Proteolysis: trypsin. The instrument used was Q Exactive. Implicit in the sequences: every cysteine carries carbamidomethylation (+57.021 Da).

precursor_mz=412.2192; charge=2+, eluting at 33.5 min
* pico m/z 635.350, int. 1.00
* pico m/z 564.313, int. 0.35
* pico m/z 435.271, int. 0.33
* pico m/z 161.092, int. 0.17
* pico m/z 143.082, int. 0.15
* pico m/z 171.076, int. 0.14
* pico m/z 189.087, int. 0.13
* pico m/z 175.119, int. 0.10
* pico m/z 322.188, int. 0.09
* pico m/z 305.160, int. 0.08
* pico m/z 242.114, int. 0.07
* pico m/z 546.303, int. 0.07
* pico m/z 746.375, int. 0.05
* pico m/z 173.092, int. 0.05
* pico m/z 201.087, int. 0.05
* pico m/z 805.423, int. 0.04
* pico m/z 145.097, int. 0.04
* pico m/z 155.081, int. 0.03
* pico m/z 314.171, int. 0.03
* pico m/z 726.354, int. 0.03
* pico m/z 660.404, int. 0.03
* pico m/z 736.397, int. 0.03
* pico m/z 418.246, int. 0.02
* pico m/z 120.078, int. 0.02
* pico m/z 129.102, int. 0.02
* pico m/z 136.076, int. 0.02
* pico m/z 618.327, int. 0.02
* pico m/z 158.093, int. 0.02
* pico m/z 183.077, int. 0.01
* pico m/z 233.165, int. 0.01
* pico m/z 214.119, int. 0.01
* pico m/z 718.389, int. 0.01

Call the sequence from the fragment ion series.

Neutral mass 822.424 Da (precursor m/z 412.2192, 2+).

We read the y series from the C-terminus, starting from water plus a proton (19.018):
y1 175.119: +156.101 = R
y2 322.188: +147.069 = F
y3 435.271: +113.083 = L/I
y4 564.313: +129.042 = E
y5 635.350: +71.037 = A
y6 736.397: +101.047 = T
Between the last y ion and the whole peptide (MH+): 87.03 = S

The peptide assignment is STAELFR, for which the calculated mass is 822.424 Da. These steps cannot tell L from I.

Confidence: very high
Ions assigned: 635.350 (y5); 564.313 (y4); 435.271 (y3); 161.092 (a2); 171.076 (b2-H2O); 189.087 (b2); 175.119 (y1); 322.188 (y2); 305.160 (y2-NH3); 242.114 (b3-H2O); 546.303 (y4-H2O); 173.092 (int(TA)); 201.087 (int(AE)); 145.097 (int(TA-CO)); 155.081 (int(TA-H2O)); 314.171 (int(AEL)); 736.397 (y6); 418.246 (y3-NH3); 618.327 (y5-NH3); 158.093 (y1-NH3); 183.077 (int(AE-H2O)); 718.389 (y6-H2O)